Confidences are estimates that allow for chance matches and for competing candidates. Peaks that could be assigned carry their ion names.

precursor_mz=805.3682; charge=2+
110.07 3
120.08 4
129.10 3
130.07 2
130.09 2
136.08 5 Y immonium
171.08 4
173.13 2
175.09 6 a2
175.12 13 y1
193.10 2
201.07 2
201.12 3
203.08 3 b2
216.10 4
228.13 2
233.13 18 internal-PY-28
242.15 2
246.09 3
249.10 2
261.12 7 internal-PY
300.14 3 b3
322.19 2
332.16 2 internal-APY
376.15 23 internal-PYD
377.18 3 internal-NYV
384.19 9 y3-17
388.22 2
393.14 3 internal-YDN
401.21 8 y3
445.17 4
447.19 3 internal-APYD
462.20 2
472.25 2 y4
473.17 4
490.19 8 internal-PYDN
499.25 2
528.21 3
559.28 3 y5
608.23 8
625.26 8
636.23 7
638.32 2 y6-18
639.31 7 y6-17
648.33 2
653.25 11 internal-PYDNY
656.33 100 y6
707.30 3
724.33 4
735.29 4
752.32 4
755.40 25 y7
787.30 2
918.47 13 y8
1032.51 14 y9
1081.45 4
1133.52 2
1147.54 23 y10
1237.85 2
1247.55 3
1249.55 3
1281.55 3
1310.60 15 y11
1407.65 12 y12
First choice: MAPYDNYVPSAPER (confidence 99%)
Matched intensity: 74%; Source protein: Platelet-derived growth factor receptor beta (PDGFRB, P09619); Protein positions: 772-785; Protein's organism: Homo sapiens; Precursor neutral mass: 1608.722 Da; Order taken from the database: M1-A2, P12-E13

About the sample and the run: Species of origin: Homo sapiens. Conditions of this sample: clinical group: histologically normal; time: adult; material: prostate; extract: basic reversed-phase peptide fractionation; method: basic reversed-phase fractionation, LTQ Orbitrap Elite; fraction: 04. Fragment ions were generated by HCD.